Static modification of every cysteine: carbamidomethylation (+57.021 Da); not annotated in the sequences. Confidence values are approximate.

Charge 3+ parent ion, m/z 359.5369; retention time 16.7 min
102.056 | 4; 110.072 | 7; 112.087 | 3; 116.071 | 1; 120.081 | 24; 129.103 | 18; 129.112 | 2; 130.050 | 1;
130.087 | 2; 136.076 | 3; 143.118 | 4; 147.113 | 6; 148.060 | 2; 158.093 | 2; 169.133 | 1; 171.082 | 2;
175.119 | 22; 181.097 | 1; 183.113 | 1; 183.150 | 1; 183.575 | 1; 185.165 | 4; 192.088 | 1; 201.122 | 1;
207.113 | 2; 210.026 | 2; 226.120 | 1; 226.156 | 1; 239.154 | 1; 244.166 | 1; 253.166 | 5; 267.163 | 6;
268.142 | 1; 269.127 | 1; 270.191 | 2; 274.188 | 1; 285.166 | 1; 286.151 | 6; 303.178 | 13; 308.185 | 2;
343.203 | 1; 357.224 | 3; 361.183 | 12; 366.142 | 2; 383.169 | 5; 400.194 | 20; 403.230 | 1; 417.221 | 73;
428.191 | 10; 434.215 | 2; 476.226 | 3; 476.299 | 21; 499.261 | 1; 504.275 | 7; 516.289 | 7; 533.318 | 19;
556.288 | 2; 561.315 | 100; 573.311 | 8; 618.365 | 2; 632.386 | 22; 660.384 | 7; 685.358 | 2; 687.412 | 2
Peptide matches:
- LRSFGVNQR (0.99)
Mods: none
Elemental formula: C46H77N17O13
Theoretical neutral mass: 1075.5887 Da
Precursor error: +0.2 ppm
Share of listed intensity explained: 69%
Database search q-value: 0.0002
Source protein: Choice-of-anchor A domain-containing protein (ACA1_261530, L8GG75)
Taxon: Acanthamoeba castellanii
Annotated peaks: 112.087 immonium R-NH3 | 120.081 immonium F | 129.112 immonium R | 158.093 y1-NH3 | 175.119 y1 | 253.166 b2-NH3 | 270.191 b2 | 285.166 y2-H2O | 286.151 y2-NH3 | 303.178 y2 | 357.224 b3 | 400.194 y3-NH3 | 417.221 y3 | 499.261 y4-NH3 | 516.289 y4 | 533.318 a5 | 556.288 y5-NH3 | 561.315 b5 | 573.311 y5 | 632.386 a6 | 660.384 b6

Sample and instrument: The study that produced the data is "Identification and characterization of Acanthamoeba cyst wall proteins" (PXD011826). Derived from Acanthamoeba castellanii str. Neff. Sample details: strain: Neff; material: purified mature cyst walls. Digest: trypsin.